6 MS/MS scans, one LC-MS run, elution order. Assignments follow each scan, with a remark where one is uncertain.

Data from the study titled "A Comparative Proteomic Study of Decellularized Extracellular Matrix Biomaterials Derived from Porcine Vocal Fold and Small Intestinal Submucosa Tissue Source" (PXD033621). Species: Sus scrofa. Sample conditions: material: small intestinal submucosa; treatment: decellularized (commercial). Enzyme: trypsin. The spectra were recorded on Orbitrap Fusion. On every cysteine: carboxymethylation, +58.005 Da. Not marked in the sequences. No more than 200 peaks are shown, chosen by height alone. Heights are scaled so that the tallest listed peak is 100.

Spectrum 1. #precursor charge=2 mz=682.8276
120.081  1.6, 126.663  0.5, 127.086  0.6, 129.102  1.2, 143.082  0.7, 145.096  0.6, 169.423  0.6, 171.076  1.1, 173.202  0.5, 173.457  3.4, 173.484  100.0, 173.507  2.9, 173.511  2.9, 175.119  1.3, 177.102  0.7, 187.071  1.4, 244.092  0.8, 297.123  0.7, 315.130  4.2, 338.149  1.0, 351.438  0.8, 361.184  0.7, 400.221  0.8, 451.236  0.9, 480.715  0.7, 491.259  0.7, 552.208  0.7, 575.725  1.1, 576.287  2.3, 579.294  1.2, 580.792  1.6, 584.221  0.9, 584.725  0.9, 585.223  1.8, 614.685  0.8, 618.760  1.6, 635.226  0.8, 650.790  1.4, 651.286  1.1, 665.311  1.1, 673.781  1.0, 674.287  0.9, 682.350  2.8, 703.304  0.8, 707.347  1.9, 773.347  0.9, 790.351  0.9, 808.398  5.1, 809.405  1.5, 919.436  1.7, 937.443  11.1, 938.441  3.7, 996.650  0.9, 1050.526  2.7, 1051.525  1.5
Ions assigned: 175.119 -> y1 +R, 338.149 -> y2 +M(+31.99), 451.236 -> y3 +L, 579.294 -> y4 +Q, 707.347 -> y5 +Q, 808.398 -> y6 +T, 937.443 -> y7 +E, 1050.526 -> y8 +I, 187.071 -> b2 +AD, 315.130 -> b3 +Q, 919.436 -> y7-H2O, 580.792 -> y9-H2O 2+, 809.405 -> y6 isotope, 938.441 -> y7 isotope, 1051.525 -> y8 isotope
Suggested sequence: ADQIETQQLM(+31.99)R [0.85]; alternatively anything else [0.15]

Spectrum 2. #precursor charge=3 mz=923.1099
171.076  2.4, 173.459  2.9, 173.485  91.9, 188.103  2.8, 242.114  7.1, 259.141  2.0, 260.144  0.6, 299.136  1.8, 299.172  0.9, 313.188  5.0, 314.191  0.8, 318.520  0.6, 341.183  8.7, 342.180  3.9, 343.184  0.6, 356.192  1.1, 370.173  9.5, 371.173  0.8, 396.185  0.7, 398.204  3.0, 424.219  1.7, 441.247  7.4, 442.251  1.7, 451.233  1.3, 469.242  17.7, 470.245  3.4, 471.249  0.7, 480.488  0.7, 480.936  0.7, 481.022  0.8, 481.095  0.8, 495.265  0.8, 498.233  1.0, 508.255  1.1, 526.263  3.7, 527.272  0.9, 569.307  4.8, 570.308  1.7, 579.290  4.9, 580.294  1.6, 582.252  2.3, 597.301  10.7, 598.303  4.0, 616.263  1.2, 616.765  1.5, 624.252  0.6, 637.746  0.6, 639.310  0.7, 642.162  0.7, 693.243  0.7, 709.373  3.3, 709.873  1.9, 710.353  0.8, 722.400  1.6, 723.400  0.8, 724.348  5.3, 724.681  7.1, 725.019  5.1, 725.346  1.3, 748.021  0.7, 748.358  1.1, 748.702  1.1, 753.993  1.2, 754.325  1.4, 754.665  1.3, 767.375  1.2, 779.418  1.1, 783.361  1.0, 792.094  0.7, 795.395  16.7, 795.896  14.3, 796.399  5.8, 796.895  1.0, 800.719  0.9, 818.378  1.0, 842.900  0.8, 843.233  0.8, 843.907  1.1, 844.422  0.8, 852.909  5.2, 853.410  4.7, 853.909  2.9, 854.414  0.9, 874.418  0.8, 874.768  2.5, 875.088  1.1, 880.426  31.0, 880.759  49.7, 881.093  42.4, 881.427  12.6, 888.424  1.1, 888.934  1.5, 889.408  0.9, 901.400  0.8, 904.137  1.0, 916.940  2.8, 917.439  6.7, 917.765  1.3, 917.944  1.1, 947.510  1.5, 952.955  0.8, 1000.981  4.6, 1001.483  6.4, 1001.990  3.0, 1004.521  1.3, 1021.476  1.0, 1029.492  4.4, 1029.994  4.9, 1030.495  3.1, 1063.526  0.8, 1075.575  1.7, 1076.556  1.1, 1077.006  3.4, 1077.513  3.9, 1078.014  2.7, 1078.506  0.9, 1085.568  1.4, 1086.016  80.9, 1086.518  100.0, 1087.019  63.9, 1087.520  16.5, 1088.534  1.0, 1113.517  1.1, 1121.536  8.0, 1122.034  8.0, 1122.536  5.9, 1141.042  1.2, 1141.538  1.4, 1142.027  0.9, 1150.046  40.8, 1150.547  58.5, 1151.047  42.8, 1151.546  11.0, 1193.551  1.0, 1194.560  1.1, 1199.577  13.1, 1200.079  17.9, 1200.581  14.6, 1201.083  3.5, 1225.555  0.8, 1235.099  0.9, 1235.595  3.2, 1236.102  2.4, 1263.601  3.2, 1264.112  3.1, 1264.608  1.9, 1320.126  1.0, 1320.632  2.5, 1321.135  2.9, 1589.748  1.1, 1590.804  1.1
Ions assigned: nothing assigned
Suggested sequence: no reliable match

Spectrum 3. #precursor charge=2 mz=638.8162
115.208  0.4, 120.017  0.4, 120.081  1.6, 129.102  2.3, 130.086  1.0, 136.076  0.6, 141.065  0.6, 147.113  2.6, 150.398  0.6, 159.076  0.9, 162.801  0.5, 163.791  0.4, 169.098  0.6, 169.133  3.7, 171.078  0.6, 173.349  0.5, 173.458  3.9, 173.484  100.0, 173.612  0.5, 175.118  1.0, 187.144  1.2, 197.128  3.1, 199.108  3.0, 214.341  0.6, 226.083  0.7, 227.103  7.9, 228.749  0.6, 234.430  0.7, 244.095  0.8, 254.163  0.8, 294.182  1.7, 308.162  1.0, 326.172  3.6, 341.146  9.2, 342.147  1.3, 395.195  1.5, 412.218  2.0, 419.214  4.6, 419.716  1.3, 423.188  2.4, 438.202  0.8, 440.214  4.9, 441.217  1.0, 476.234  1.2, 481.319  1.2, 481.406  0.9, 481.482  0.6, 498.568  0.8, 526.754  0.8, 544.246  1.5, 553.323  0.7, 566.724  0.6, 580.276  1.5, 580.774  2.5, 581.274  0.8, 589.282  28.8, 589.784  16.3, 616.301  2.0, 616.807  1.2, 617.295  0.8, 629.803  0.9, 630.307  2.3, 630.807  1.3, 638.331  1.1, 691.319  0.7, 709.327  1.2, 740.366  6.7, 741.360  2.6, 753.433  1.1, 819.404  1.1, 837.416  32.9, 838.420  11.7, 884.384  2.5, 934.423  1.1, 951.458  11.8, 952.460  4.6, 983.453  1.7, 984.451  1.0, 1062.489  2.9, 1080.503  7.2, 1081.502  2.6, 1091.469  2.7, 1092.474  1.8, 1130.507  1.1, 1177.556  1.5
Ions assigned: 147.113 -> y1 +K, 294.182 -> y2 +F, 740.366 -> y6, 837.416 -> y7 +P, 419.214 -> y7 2+, 951.458 -> y8 +N, 476.234 -> y8 2+, 1080.503 -> y9 +E, 1177.556 -> y10 +P, 589.282 -> y10 2+, 197.128 -> b2 +VP, 326.172 -> b3 +E, 440.214 -> b4 +N, 884.384 -> b8, 983.453 -> b9 +V, 129.102 -> y1-H2O, 130.086 -> y1-NH3, 819.404 -> y7-H2O, 1062.489 -> y9-H2O, 580.276 -> y10-H2O 2+, 580.774 -> y10-NH3 2+, 308.162 -> b3-H2O, 423.188 -> b4-NH3, 169.133 -> a2, 412.218 -> a4, 630.307 -> precursor-NH3 2+, 199.108 -> internal PE-CO, 226.083 -> internal EN-H2O, 227.103 -> internal PE, 244.095 -> internal EN, 341.146 -> internal PEN, 544.246 -> internal PP(+15.99)SM(+15.99)V, 120.081 -> immonium F, 342.147 -> internal PEN isotope, 419.716 -> y7 2+ isotope, 441.217 -> b4 isotope, 581.274 -> y10-NH3 2+ isotope, 589.784 -> y10 2+ isotope, 630.807 -> precursor-NH3 2+ isotope, 838.420 -> y7 isotope, 952.460 -> y8 isotope, 984.451 -> b9 isotope, 1081.502 -> y9 isotope
Suggested sequence: VPENPP(+15.99)SM(+15.99)VFK [0.70]; alternatively anything else [0.30]

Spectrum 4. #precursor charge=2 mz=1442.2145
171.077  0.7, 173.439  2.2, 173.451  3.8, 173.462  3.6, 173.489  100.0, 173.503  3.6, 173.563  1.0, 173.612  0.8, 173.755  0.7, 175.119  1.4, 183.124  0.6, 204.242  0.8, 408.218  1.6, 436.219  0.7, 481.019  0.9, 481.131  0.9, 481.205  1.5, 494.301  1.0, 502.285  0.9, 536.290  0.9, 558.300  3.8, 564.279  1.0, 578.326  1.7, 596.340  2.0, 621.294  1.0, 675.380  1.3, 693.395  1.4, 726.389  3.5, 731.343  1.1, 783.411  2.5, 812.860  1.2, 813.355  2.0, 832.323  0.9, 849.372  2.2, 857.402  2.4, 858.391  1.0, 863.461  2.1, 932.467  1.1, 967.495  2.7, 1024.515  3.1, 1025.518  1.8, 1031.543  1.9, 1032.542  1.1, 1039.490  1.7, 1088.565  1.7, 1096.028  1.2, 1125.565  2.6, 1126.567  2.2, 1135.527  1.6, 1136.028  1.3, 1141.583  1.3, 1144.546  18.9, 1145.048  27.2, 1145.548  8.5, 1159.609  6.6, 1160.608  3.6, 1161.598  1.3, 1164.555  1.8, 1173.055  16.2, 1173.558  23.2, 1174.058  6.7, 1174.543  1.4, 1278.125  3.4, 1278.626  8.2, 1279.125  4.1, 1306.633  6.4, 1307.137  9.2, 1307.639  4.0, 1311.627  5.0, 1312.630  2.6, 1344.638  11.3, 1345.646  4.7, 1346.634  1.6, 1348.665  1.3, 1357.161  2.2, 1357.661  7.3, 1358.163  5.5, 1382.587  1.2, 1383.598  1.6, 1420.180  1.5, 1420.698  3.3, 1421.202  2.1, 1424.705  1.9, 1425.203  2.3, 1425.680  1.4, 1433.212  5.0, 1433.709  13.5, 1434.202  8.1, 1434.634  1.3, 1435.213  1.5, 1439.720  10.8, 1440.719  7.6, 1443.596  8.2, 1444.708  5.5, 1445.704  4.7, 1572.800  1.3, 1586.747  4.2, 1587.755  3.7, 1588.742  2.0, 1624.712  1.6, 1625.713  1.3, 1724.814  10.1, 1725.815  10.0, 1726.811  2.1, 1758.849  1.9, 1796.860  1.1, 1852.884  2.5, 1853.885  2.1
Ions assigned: 175.119 -> y1 +R, 558.300 -> y6, 726.389 -> y8 +PA, 783.411 -> y9 +G, 967.495 -> y11 +PS, 1024.515 -> y12 +G, 1125.565 -> y13 +T, 1311.627 -> y15 +GE, 1439.720 -> y16 +K, 1724.814 -> y19 +P(+15.99)GD, 1852.884 -> y21 +GA, 1039.490 -> y24 2+ +GPA, 1096.028 -> y25 2+ +P(+15.99), 1144.546 -> y26 2+ +P, 1173.055 -> y27 2+ +G, 1278.125 -> y29 2+ +PI, 1306.633 -> y30 2+ +G, 1357.161 -> y31 2+ +T, 596.340 -> b7, 693.395 -> b8 +P, 863.461 -> b10 +P(+15.99)G, 1031.543 -> b12 +PA, 1088.565 -> b13 +G, 1159.609 -> b14 +A, 1444.708 -> b17 +P(+15.99)GD, 1572.800 -> b18 +K, 1758.849 -> b20 +GE, 1164.555 -> y27-NH3 2+, 578.326 -> b7-H2O, 675.380 -> b8-H2O, 1433.212 -> precursor-H2O 2+, 1433.709 -> precursor-NH3 2+, 171.077 -> internal P(+15.99)G, 436.219 -> internal PP(+15.99)GPA, 1025.518 -> y12 isotope, 1032.542 -> b12 isotope, 1126.567 -> y13 isotope, 1145.048 -> y26 2+ isotope, 1145.548 -> y26 2+ 2nd isotope, 1160.608 -> b14 isotope, 1173.558 -> y27 2+ isotope, 1174.058 -> y27 2+ 2nd isotope, 1278.626 -> y29 2+ isotope, 1279.125 -> y29 2+ 2nd isotope, 1307.137 -> y30 2+ isotope, 1307.639 -> y30 2+ 2nd isotope, 1312.630 -> y15 isotope, 1434.202 -> precursor-NH3 2+ isotope, 1440.719 -> y16 isotope, 1445.704 -> b17 isotope, 1725.815 -> y19 isotope, 1726.811 -> y19 2nd isotope, 1853.885 -> y21 isotope
Suggested sequence: GLTGPIGPP(+15.99)GPAGAP(+15.99)GDKGETGPSGPAGPTGAR [0.75]; alternatively anything else [0.25]

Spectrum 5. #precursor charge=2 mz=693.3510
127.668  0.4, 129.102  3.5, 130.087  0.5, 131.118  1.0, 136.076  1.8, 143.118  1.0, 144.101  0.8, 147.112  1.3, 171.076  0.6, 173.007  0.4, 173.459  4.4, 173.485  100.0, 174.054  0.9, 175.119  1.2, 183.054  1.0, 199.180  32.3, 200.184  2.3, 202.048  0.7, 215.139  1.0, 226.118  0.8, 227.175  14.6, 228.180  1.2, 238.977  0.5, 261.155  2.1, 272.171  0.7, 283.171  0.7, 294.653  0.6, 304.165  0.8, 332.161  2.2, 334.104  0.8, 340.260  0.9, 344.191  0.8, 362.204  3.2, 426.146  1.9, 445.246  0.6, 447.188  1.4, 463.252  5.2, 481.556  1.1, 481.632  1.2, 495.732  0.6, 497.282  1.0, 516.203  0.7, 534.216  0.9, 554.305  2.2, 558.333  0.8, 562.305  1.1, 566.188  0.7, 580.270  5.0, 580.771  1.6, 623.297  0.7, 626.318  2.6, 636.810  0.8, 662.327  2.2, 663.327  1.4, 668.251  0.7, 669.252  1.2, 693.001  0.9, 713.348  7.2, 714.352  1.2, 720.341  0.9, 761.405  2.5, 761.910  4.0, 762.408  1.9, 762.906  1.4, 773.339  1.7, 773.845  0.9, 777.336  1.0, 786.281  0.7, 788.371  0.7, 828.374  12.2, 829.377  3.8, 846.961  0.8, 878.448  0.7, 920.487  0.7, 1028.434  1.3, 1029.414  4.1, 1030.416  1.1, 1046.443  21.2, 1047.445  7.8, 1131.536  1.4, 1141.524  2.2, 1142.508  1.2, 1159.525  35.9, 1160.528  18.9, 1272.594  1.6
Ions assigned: 147.112 -> y1 +K, 261.155 -> y2 +N, 362.204 -> y3 +T, 463.252 -> y4 +T, 626.318 -> y5 +Y, 713.348 -> y6 +S, 828.374 -> y7 +D, 1046.443 -> y8 +W(+31.99), 1159.525 -> y9 +I, 580.270 -> y9 2+, 636.810 -> y10 2+ +I, 227.175 -> b2 +LI, 340.260 -> b3 +I, 558.333 -> b4 +W(+31.99), 129.102 -> y1-H2O, 130.087 -> y1-NH3, 344.191 -> y3-H2O, 445.246 -> y4-H2O, 1028.434 -> y8-H2O, 1029.414 -> y8-NH3, 1141.524 -> y9-H2O, 1142.508 -> y9-NH3, 199.180 -> a2, 304.165 -> internal IW(+31.99)-CO, 332.161 -> internal IW(+31.99), 334.104 -> internal W(+31.99)D, 447.188 -> internal IW(+31.99)D, 534.216 -> internal IW(+31.99)DS, 136.076 -> immonium Y, 200.184 -> a2 isotope, 228.180 -> b2 isotope, 580.771 -> y9 2+ isotope, 714.352 -> y6 isotope, 829.377 -> y7 isotope, 1030.416 -> y8-NH3 isotope, 1047.445 -> y8 isotope, 1160.528 -> y9 isotope
Suggested sequence: LIIW(+31.99)DSYTTNK [0.90]

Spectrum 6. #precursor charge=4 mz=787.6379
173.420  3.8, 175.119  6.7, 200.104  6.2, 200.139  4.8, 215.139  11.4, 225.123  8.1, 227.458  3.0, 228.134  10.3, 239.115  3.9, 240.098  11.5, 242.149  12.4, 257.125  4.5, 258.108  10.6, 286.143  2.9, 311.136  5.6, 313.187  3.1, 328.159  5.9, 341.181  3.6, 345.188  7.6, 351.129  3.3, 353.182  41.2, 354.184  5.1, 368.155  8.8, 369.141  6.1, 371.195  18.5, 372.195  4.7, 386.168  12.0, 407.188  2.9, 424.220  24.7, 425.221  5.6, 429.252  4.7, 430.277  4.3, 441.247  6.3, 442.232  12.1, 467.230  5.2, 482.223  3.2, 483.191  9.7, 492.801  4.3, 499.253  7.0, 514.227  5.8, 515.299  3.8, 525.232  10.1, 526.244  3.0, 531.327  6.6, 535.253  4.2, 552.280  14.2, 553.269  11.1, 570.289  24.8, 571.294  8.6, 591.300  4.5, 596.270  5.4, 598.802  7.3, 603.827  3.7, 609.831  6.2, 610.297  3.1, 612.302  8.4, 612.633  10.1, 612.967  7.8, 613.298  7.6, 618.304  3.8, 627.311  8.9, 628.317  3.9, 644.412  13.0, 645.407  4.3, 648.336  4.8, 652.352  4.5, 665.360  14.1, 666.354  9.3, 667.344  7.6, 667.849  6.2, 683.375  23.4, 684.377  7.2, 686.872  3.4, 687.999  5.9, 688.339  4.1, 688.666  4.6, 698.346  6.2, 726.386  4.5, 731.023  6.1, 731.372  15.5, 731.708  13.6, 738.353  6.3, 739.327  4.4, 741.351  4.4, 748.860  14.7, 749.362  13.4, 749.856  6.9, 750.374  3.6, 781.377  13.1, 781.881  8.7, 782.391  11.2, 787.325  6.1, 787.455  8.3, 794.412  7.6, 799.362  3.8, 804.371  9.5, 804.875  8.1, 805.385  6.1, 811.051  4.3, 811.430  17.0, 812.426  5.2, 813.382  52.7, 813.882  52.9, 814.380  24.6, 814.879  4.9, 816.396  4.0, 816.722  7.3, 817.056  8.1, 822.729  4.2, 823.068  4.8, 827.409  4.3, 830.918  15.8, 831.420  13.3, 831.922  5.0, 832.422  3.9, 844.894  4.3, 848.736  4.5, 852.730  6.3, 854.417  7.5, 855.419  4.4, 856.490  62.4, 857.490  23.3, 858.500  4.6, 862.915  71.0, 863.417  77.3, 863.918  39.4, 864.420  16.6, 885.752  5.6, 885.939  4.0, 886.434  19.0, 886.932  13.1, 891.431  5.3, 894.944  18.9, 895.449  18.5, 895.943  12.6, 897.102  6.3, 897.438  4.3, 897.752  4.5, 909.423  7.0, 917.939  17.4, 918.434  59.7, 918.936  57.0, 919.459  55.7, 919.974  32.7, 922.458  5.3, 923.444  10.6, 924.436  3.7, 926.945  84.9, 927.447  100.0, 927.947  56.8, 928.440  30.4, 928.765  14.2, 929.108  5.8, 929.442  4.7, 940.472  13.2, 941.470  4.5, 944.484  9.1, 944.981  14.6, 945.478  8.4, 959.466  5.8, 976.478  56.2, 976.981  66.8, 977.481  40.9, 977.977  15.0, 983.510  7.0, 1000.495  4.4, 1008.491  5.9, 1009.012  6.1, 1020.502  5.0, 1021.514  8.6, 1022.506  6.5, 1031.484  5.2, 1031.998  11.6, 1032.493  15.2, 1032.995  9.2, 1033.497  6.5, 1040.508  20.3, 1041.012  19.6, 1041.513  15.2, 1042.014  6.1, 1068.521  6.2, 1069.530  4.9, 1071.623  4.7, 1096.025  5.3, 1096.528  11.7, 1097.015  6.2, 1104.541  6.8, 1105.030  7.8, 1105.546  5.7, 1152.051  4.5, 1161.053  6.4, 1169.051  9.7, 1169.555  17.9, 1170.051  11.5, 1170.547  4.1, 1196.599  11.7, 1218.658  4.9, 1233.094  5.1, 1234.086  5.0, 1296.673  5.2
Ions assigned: 175.119 -> y1 +R, 430.277 -> y4 +AAL, 531.327 -> y5 +T, 644.412 -> y6 +L, 856.490 -> y8 +PD, 492.801 -> y9 2+ +K, 1071.623 -> y10 +S, 1218.658 -> y11 +M(+15.99), 609.831 -> y11 2+, 667.344 -> y12 2+ +D, 748.860 -> y13 2+ +M(+31.99), 813.382 -> y14 2+ +E, 862.915 -> y15 2+ +V, 926.945 -> y16 2+ +Q, 618.304 -> y16 3+, 976.478 -> y17 2+ +V, 1040.508 -> y18 2+ +Q, 1104.541 -> y19 2+ +Q, 1169.051 -> y20 2+ +E, 1233.094 -> y21 2+ +Q, 371.195 -> b3 +ELQ, 442.232 -> b4 +A, 570.289 -> b5 +Q, 683.375 -> b6 +L, 811.430 -> b7 +Q, 940.472 -> b8 +E, 1068.521 -> b9 +Q, 1196.599 -> b10 +Q, 781.377 -> y14-CH4SO 2+, 804.371 -> y14-H2O 2+, 830.918 -> y15-CH4SO 2+, 894.944 -> y16-CH4SO 2+, 917.939 -> y16-H2O 2+, 918.434 -> y16-NH3 2+, 944.484 -> y17-CH4SO 2+, 1031.998 -> y18-NH3 2+, 1096.025 -> y19-NH3 2+, 225.123 -> b2-H2O, 353.182 -> b3-H2O, 424.220 -> b4-H2O, 552.280 -> b5-H2O, 553.269 -> b5-NH3, 665.360 -> b6-H2O, 666.354 -> b6-NH3, 794.412 -> b7-NH3, 922.458 -> b8-H2O, 923.444 -> b8-NH3, 215.139 -> a2, 200.104 -> internal QA, 200.139 -> internal QV-CO, 228.134 -> internal QV, 240.098 -> internal QE-H2O, 242.149 -> internal LQ, 257.125 -> internal QQ, 258.108 -> internal QE, 313.187 -> internal LQA, 341.181 -> internal KPD, 368.155 -> internal QEQ-H2O, 386.168 -> internal QEQ, 441.247 -> internal LQAQ, 499.253 -> internal QLQE, 514.227 -> internal QEQQ, 354.184 -> b3-H2O isotope, 372.195 -> b3 isotope, 425.221 -> b4-H2O isotope, 571.294 -> b5 isotope, 667.849 -> y12 2+ isotope, 684.377 -> b6 isotope, 749.362 -> y13 2+ isotope, 781.881 -> y14-CH4SO 2+ isotope, 804.875 -> y14-H2O 2+ isotope, 812.426 -> b7 isotope, 813.882 -> y14 2+ isotope, 814.380 -> y14 2+ 2nd isotope, 814.879 -> y14 2+ 3rd isotope, 831.420 -> y15-CH4SO 2+ isotope, 831.922 -> y15-CH4SO 2+ 2nd isotope, 832.422 -> y15-CH4SO 2+ 3rd isotope, 857.490 -> y8 isotope, 858.500 -> y8 2nd isotope, 863.417 -> y15 2+ isotope, 863.918 -> y15 2+ 2nd isotope, 864.420 -> y15 2+ 3rd isotope, 895.449 -> y16-CH4SO 2+ isotope, 895.943 -> y16-CH4SO 2+ 2nd isotope, 918.936 -> y16-NH3 2+ isotope, 927.447 -> y16 2+ isotope, 927.947 -> y16 2+ 2nd isotope, 941.470 -> b8 isotope, 944.981 -> y17-CH4SO 2+ isotope, 945.478 -> y17-CH4SO 2+ 2nd isotope, 976.981 -> y17 2+ isotope, 977.481 -> y17 2+ 2nd isotope, 977.977 -> y17 2+ 3rd isotope, 1032.493 -> y18-NH3 2+ isotope, 1032.995 -> y18-NH3 2+ 2nd isotope, 1033.497 -> y18-NH3 2+ 3rd isotope, 1041.012 -> y18 2+ isotope, 1041.513 -> y18 2+ 2nd isotope, 1042.014 -> y18 2+ 3rd isotope, 1069.530 -> b9 isotope, 1096.528 -> y19-NH3 2+ isotope, 1169.555 -> y20 2+ isotope, 1170.051 -> y20 2+ 2nd isotope, 1170.547 -> y20 2+ 3rd isotope
Suggested sequence: ELQAQLQEQQVQVEM(+31.99)DM(+15.99)SKPDLTAALR [0.90]